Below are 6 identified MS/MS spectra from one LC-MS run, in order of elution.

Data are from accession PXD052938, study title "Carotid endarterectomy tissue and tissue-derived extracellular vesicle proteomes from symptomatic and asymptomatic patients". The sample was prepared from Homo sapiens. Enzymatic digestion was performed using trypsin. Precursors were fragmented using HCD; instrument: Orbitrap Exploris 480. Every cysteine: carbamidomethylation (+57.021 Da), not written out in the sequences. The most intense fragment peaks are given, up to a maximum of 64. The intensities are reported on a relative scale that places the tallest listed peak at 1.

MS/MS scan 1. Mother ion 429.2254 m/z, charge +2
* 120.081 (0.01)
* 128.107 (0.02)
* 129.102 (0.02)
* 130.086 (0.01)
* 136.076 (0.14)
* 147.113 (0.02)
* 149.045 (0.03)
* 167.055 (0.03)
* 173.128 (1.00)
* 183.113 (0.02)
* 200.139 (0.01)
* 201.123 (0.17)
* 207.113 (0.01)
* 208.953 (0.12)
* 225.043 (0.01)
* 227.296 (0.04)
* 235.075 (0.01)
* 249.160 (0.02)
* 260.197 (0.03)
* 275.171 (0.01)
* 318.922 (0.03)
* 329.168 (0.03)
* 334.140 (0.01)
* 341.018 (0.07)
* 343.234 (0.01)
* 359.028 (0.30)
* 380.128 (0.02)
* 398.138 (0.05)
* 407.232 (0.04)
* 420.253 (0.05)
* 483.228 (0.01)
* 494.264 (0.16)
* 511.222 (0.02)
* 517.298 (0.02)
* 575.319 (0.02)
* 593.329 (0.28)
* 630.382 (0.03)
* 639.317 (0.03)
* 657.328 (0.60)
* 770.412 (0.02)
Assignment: SLYSM(ox)IK
Posterior probability: 0.99
Elemental formula: C38H64N8O12S
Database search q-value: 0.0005
Order not fixed by the main ion series: none
Annotation: {"y1-18": 129.10, "y1-17": 130.09, "Y immonium": 136.08, "y1": 147.11, "a2": 173.13, "b2-18": 183.11, "b2": 201.12, "internal SM(ox)": 235.08, "y2": 260.20, "y5^2+": 329.17, "y3-64": 343.23, "internal YSM(ox)-18": 380.13, "internal YSM(ox)": 398.14, "y3": 407.23, "y4": 494.26, "internal LYSM(ox)": 511.22, "y5-64": 593.33, "y5-18": 639.32, "y5": 657.33, "y6": 770.41}

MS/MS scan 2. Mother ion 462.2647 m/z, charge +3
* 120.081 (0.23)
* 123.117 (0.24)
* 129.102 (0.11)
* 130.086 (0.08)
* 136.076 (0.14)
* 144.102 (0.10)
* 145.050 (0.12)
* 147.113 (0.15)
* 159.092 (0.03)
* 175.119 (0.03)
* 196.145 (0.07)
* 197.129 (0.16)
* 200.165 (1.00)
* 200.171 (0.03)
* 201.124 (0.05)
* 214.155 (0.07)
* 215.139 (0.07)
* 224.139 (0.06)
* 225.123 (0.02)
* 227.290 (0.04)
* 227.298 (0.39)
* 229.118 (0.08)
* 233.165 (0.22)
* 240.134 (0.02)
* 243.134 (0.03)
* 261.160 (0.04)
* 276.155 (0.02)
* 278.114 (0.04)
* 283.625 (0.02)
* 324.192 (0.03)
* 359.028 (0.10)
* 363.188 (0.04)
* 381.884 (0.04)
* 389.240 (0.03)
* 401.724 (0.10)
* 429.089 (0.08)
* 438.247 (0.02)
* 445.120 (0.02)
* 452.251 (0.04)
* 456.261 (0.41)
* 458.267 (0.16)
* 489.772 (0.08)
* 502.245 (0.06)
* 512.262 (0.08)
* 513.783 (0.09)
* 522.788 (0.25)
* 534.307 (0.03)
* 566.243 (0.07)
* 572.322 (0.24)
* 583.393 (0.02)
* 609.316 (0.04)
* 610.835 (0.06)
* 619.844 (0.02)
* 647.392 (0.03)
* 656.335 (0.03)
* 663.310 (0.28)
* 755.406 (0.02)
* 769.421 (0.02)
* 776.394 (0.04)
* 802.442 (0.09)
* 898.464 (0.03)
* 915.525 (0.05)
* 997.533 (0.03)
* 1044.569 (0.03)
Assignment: QLVEIAARDIEK
Posterior probability: 0.99
Elemental formula: C60H105N17O20
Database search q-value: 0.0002
Organism: Homo sapiens
Order not fixed by the main ion series: Q1-L2, A6-D9
Annotation: {"y1-18": 129.10, "y1-17": 130.09, "y1": 147.11, "a2": 214.16, "b2-18": 224.14, "b2-17": 225.12, "y2": 276.16, "b3-17": 324.19, "y10^3+": 381.88, "y3": 389.24, "y7^2+": 401.72, "b4-18": 452.25, "p-18^3+": 456.26, "y8^2+": 458.27, "b9-18^2+": 489.77, "y9-18^2+": 513.78, "y9^2+": 522.79, "y10^2+": 572.32, "b11-18^2+": 610.84, "b11^2+": 619.84, "y7": 802.44, "y8": 915.53, "y9": 1044.57}

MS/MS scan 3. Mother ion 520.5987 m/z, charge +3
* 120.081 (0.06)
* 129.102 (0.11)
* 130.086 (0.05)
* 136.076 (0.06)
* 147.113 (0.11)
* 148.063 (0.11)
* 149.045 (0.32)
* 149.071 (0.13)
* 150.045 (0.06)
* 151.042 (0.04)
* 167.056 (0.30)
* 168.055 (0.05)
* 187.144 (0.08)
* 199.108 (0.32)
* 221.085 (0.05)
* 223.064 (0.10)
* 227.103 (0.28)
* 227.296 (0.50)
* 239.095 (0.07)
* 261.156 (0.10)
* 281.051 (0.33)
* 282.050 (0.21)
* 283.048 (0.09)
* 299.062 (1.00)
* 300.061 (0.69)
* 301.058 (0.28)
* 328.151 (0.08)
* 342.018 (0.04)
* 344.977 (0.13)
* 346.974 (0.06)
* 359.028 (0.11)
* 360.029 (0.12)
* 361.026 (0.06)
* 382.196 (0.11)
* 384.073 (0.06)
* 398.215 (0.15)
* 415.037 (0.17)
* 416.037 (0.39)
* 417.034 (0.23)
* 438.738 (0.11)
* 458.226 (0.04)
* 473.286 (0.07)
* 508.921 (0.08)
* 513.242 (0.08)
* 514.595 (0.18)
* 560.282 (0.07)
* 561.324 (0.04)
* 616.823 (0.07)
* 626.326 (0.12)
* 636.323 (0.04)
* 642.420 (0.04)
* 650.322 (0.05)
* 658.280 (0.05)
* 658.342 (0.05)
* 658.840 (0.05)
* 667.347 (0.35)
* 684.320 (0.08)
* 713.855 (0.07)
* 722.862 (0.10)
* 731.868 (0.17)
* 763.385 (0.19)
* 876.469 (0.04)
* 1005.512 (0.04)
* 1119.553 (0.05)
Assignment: EPTLNKVLDACDGK
Posterior probability: 0.85
Other candidates: anything else - 0.15
Elemental formula: C65H110N18O24S
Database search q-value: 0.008
Organism: Homo sapiens
Order not fixed by the main ion series: E1-P2, K6-G13
Annotation: {"y1-18": 129.10, "y1-17": 130.09, "y1": 147.11, "a2": 199.11, "b2": 227.10, "b3": 328.15, "p-18^3+": 514.60, "y10^2+": 560.28, "y11^2+": 616.82, "y12-18^2+": 658.34, "y12-17^2+": 658.84, "y12^2+": 667.35, "y9": 1005.51, "y10": 1119.55}

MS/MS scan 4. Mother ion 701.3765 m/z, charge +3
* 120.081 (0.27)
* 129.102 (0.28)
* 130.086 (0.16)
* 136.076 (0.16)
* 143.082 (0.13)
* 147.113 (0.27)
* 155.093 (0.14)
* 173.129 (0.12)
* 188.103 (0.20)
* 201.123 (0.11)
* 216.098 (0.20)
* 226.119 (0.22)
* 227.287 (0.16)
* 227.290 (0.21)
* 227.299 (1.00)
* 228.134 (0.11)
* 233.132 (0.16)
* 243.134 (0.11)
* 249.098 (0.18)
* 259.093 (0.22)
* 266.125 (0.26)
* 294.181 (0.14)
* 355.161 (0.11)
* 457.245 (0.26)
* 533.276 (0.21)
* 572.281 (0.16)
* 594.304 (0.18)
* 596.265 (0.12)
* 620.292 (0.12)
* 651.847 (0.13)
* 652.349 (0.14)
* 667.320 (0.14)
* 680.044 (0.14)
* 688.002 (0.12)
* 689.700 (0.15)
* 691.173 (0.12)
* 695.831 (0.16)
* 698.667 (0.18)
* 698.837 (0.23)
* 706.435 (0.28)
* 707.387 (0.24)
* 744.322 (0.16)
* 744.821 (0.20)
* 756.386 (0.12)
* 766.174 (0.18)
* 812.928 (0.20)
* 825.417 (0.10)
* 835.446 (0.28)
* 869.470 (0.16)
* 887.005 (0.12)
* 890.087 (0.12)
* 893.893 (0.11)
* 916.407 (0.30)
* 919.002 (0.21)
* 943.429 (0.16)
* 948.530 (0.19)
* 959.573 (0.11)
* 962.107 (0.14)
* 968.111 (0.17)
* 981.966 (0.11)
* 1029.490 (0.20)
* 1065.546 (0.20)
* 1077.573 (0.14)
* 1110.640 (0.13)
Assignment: HQVIIGDENHLM(ox)LIINAR
Posterior probability: 0.90
Elemental formula: C91H152N28O27S
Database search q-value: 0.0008
Organism: Homo sapiens
Order not fixed by the main ion series: H1-Q2, G6-H10, L11-R18
Annotation: {"b2-17": 249.10, "b2": 266.13, "b10^2+": 572.28, "p-64^3+": 680.04, "y13^2+": 756.39, "y14^2+": 812.93, "y15^2+": 869.47, "y16-64^2+": 887.01, "y16^2+": 919.00, "y8": 959.57}

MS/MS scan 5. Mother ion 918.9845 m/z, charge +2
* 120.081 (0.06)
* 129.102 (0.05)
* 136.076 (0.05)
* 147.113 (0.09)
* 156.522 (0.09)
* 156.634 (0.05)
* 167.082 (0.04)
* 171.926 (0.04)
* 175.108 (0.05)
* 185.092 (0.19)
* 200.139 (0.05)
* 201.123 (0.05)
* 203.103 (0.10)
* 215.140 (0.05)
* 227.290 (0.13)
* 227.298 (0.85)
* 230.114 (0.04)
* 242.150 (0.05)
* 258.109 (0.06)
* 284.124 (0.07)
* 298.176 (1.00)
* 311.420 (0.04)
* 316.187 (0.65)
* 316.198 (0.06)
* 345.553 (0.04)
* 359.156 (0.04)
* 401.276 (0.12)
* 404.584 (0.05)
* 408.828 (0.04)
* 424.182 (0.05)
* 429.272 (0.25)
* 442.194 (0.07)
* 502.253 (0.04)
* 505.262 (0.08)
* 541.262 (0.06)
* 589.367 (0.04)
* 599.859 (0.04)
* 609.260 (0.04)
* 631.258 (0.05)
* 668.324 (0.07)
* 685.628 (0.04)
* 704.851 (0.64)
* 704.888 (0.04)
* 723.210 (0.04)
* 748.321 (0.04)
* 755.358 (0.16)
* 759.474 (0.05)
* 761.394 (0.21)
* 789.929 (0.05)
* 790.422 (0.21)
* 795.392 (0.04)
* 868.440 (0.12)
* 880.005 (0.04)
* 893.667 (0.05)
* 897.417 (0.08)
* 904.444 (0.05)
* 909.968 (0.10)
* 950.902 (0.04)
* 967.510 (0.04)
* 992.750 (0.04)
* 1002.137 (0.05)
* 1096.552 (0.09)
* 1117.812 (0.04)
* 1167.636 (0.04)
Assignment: TTLLPSGAEVLSYSEAAK
Posterior probability: 0.99
Elemental formula: C81H133N19O29
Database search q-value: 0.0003
Organism: Homo sapiens
Order not fixed by the main ion series: P5-A8, S14-A17
Annotation: {"y1-18": 129.10, "Y immonium": 136.08, "y1": 147.11, "a2": 175.11, "b2-18": 185.09, "y2-18": 200.14, "y2-17": 201.12, "b2": 203.10, "internal TL": 215.14, "internal GAE": 258.11, "b3-18": 298.18, "b3": 316.19, "internal SEAA": 359.16, "a4": 401.28, "b4": 429.27, "internal PSGAE": 442.19, "y5": 505.26, "internal PSGAEV": 541.26, "y6": 668.32, "y14^2+": 704.85, "y7": 755.36, "y15^2+": 761.39, "y8": 868.44, "y9": 967.51, "y10": 1096.55}

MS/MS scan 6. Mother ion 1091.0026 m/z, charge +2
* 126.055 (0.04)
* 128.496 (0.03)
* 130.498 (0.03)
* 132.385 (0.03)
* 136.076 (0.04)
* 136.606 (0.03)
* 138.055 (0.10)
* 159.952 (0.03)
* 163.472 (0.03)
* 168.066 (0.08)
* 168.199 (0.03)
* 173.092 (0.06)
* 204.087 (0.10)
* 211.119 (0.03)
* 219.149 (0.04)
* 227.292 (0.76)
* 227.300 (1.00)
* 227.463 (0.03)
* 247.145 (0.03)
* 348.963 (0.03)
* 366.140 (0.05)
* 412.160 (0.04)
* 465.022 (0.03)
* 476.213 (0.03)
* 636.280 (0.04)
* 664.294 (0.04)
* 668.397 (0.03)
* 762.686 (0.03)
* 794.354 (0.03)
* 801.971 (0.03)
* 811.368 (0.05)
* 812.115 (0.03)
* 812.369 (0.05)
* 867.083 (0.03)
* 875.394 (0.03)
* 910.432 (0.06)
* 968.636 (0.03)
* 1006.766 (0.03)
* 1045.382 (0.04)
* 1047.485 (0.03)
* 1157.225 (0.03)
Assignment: VFNDYTAVPDLYFENAM(ox)R
Posterior probability: 0.90
Elemental formula: C99H141N23O31S
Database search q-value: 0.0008
Organism: Homo sapiens
Order not fixed by the main ion series: V1-F2, N3-D4, Y5-A7, P9-F13, E14-R18
Annotation: {"Y immonium": 136.08, "a2": 219.15, "b2": 247.15, "b4": 476.21, "y5": 636.28, "b7": 811.37, "b8": 910.43}